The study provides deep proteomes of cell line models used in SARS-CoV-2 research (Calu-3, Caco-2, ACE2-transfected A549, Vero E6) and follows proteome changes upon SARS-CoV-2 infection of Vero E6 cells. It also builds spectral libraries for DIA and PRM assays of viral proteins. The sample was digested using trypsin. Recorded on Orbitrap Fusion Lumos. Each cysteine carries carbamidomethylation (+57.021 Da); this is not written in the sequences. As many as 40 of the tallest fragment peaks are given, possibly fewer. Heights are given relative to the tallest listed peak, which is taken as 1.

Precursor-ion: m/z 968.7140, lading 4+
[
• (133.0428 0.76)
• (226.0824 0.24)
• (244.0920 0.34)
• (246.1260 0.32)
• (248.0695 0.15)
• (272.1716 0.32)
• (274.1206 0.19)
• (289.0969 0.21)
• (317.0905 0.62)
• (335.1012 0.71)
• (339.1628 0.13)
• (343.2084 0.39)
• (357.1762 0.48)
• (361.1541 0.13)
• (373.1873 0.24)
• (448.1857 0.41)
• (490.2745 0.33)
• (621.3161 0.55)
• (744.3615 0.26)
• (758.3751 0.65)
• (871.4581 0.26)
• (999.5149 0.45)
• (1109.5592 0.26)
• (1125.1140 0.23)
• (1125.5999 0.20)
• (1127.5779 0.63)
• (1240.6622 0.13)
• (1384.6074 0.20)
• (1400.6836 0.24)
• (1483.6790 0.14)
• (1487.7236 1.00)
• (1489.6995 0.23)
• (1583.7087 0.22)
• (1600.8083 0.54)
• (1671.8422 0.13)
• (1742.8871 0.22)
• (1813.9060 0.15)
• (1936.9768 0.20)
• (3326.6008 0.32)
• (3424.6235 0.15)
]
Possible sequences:
1) SSCLVGCAITQDHSDSLVQAAAISCLQQLHMFAPR (confidence 0.99)
Error: -0.1 ppm
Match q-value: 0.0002
Residues whose order the peaks leave open: S1-C3, V5-Q19, P34-R35
Annotated peaks: 133.0428 is imm(C(cam)) | 244.0920 is internal QD | 246.1260 is internal CL-CO | 248.0695 is internal SC | 272.1716 is y2 | 274.1206 is internal CL | 289.0969 is internal GCA | 317.0905 is b3-H2O | 335.1012 is b3 | 343.2084 is y3 | 361.1541 is internal SCL | 373.1873 is internal CLV | 448.1857 is b4 | 490.2745 is y4 | 621.3161 is y5 | 744.3615 is y12^2 | 758.3751 is y6 | 871.4581 is y7 | 999.5149 is y8 | 1127.5779 is y9 | 1240.6622 is y10 | 1400.6836 is y11 | 1487.7236 is y12 | 1600.8083 is y13 | 1671.8422 is y14 | 1742.8871 is y15 | 1813.9060 is y16 | 3424.6235 is y31